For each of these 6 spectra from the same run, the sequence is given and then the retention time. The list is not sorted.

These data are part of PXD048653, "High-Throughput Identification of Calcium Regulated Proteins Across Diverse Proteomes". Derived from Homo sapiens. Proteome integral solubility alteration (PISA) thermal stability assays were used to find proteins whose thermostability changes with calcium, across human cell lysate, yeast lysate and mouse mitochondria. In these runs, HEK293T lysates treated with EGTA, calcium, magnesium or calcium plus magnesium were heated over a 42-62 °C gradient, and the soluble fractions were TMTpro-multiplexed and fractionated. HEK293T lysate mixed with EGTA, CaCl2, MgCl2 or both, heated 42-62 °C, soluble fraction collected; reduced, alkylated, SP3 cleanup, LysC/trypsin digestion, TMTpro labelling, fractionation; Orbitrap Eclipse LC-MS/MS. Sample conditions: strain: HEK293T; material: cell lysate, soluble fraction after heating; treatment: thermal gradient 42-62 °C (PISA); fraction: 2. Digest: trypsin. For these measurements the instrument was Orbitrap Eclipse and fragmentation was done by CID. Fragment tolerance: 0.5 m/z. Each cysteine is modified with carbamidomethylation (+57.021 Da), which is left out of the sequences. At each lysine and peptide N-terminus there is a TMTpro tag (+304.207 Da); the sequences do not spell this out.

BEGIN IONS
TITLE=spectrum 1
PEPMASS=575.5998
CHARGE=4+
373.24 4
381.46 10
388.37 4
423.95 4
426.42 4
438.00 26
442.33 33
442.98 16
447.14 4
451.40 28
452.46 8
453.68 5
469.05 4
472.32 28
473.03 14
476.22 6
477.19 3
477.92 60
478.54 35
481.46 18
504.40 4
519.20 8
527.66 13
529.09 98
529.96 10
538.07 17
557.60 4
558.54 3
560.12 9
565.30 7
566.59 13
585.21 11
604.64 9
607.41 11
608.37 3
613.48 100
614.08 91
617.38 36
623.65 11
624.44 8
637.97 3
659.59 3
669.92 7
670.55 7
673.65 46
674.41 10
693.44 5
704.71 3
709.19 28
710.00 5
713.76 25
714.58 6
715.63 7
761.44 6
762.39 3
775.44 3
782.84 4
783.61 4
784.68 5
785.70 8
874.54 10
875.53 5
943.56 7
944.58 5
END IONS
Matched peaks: {"y1": 451.40, "y2(2+)": 442.33, "y3(2+)": 477.92, "y4(2+)": 527.66, "y5(2+)": 585.21, "y6(2+)": 613.48, "y8(2+)": 713.76, "b3": 607.41, "b5": 761.44, "b5(2+)": 381.46, "b6": 874.54, "b6(2+)": 438.00, "b7(2+)": 481.46, "b8(2+)": 538.07, "b9(2+)": 566.59, "b11(2+)": 673.65, "b12(2+)": 709.19, "b7-18(2+)": 472.32, "b8-18(2+)": 529.09, "y1 M+1": 452.46, "b3 M+1": 608.37, "b5 M+1": 762.39, "b6 M+1": 875.53}
ID: STNPGISIGDVAKK - very high
tR = 67.9 min

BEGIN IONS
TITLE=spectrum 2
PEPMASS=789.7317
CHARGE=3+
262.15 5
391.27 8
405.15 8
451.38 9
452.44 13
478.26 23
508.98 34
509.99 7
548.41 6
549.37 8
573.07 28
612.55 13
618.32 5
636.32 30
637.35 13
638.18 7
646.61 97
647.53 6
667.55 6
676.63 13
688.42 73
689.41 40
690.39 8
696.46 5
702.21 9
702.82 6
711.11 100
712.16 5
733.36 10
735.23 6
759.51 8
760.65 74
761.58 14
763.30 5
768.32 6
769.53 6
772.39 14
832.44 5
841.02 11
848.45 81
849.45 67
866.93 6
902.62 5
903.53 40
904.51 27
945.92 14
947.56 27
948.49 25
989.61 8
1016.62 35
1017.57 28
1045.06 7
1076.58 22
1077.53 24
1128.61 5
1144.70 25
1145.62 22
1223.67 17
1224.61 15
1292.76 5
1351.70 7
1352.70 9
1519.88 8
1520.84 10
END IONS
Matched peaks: {"y2": 262.15, "y3": 391.27, "y4": 478.26, "y6": 688.42, "y7": 848.45, "y8": 947.56, "y9": 1076.58, "y10": 1223.67, "y10(2+)": 612.55, "y11": 1351.70, "y11(2+)": 676.63, "b2": 549.37, "b3": 636.32, "b4": 733.36, "b6": 903.53, "b6(2+)": 452.44, "b7": 1016.62, "b7(2+)": 508.98, "b8": 1144.70, "b8(2+)": 573.07, "b9(2+)": 646.61, "b10(2+)": 711.11, "b11": 1519.88, "b11(2+)": 760.65, "b14(2+)": 945.92, "y11-18(2+)": 667.55, "b3-18": 618.32, "b5-18": 772.39, "b10-18(2+)": 702.21, "b3 M+1": 637.35, "y6 M+1": 689.41, "b6 M+1": 904.51, "b7 M+1": 1017.57, "b8 M+1": 1145.62, "y10 M+1": 1224.61}
ID: EDSPGLLQFEVCPLSESR - very high
tR = 127.2 min

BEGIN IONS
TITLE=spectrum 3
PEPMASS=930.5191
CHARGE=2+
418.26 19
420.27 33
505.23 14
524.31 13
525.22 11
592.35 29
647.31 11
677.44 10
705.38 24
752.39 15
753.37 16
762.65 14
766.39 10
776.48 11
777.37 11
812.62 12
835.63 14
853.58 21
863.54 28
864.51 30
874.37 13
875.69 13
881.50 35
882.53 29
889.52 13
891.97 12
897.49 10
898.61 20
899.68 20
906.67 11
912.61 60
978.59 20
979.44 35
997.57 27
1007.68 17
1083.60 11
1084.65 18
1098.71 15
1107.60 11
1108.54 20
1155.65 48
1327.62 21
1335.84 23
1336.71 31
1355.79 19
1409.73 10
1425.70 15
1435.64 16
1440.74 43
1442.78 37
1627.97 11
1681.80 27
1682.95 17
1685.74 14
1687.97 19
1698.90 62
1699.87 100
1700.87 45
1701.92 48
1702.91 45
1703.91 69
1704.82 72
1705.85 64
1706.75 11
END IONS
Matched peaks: {"y5": 766.39, "y6": 853.58, "y8": 997.57, "y9": 1098.71, "y10": 1155.65, "y12": 1355.79, "y13": 1442.78, "b1": 418.26, "b2": 505.23, "b3": 592.35, "b4": 705.38, "b6": 863.54, "b8": 1007.68, "b13": 1409.73, "y13-17": 1425.70, "a4": 677.44}
ID: LSSLGTGSSSGNGK - very high
tR = 46.0 min

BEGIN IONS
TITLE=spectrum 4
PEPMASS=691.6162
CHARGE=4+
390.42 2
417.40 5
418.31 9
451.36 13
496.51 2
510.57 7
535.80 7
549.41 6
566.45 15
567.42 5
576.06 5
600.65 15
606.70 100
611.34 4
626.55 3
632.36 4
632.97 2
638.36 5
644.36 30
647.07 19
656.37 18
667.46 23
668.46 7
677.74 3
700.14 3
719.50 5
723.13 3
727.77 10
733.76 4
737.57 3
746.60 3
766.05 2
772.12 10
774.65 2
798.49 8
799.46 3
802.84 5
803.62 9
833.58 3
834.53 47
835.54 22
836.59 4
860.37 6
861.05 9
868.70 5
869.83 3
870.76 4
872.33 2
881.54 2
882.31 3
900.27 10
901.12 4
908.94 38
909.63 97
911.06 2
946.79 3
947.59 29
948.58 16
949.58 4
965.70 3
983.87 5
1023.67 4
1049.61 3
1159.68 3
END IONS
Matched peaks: {"y1": 451.36, "y2": 566.45, "y3": 667.46, "y4": 798.49, "y11(2+)": 774.65, "y14(2+)": 908.94, "y14(3+)": 606.70, "y15(2+)": 965.70, "y15(3+)": 644.36, "b1": 418.31, "b4": 719.50, "b5": 834.53, "b6": 947.59, "b8": 1159.68, "b14(2+)": 881.54, "b16(3+)": 656.37, "b19(3+)": 772.12, "a1": 390.42, "y2 M+1": 567.42, "y3 M+1": 668.46, "y4 M+1": 799.46, "b5 M+1": 835.54, "b6 M+1": 948.58}
ID: IMGLDLPDGGHLTHGFMTDK - very high
tR = 133.9 min

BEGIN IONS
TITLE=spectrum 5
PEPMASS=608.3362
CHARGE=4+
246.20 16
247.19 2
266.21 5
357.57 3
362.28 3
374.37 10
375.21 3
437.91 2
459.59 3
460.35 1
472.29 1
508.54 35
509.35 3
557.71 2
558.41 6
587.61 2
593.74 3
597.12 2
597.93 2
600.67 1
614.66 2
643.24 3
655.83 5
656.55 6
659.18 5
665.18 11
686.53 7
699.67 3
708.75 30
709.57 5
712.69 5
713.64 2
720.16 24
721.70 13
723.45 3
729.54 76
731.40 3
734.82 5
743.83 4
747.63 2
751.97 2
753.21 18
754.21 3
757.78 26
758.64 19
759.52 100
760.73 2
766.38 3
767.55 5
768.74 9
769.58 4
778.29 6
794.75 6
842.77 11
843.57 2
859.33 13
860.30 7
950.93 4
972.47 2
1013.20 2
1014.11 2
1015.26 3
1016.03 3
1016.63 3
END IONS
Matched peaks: {"y2": 246.20, "y6(2+)": 374.37, "y12(2+)": 708.75, "b1": 362.28, "b3": 558.41, "b7(2+)": 508.54, "b10(2+)": 665.18, "b11(2+)": 721.70, "b13(2+)": 842.77, "b17(3+)": 729.54, "y15(2+) or y7-17": 859.33}
ID: GPVREGDVLTLLESEREAR - very high
tR = 94.7 min

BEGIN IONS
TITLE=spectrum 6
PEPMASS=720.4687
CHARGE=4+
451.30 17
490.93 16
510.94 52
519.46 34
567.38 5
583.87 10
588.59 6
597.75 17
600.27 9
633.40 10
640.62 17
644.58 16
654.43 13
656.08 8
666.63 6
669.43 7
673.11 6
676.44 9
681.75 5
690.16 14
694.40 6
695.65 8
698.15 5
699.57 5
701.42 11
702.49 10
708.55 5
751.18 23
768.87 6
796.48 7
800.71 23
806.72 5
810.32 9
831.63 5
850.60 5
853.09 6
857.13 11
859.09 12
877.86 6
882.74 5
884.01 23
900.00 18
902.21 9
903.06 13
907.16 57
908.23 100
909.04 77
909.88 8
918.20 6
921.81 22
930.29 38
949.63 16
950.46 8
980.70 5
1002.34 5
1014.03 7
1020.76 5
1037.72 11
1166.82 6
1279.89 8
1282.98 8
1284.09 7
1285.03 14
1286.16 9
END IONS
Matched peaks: {"y1": 451.30, "y3": 980.70, "y3(2+)": 490.93, "y4": 1037.72, "y4(2+)": 519.46, "y5": 1166.82, "y5(2+)": 583.87, "y6": 1279.89, "y6(2+)": 640.62, "y7(2+)": 690.16, "y10(2+)": 853.09, "y12(2+)": 930.29, "b4": 1020.76, "b4(2+)": 510.94, "b7(2+)": 644.58, "b8(2+)": 701.42, "b9(2+)": 751.18, "b10(2+)": 800.71, "b11(2+)": 857.13, "b12(2+)": 921.81, "b15(3+)": 810.32}
ID: GLLKPGLNVVLEGPKK - very high
tR = 122.2 min